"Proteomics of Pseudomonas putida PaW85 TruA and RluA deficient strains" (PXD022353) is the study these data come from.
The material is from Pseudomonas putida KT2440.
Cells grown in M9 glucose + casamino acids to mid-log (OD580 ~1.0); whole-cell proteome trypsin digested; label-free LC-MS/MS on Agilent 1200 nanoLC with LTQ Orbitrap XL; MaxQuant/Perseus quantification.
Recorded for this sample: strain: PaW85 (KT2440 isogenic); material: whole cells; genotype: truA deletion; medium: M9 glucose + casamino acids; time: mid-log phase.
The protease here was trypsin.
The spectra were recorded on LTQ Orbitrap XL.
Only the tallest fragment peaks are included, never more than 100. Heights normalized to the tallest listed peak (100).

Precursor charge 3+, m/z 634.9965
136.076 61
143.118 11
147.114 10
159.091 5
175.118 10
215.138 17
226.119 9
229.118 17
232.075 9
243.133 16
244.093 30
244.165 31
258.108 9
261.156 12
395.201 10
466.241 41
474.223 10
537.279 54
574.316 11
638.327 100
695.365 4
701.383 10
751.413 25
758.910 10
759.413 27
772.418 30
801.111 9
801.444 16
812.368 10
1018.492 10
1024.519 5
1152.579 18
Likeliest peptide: LEMLHATIDQLTAAGYR
Match probability: 99%
Also possible: n/a
Mods: none; Theoretical neutral mass: 1901.9669 Da; Share of listed intensity explained: 63%; Cleavages seen: 9 of 16; Protein match: Coproporphyrinogen-III oxidase (hemN, Q88F35); Protein's organism: Pseudomonas putida; Order not fixed by the main ion series: L1-E2, M3-A6, T7-D9, G15-Y16
Peak identities: 136.076: Imm-Y, 175.118: y1, 215.138: a2, 229.118: int(ID), 243.133: b2, 244.093: int(DQ), 395.201: y3, 466.241: y4, 537.279: y5, 638.327: y6, 695.365: b6, 751.413: y7, 1024.519: b9, 1152.579: b10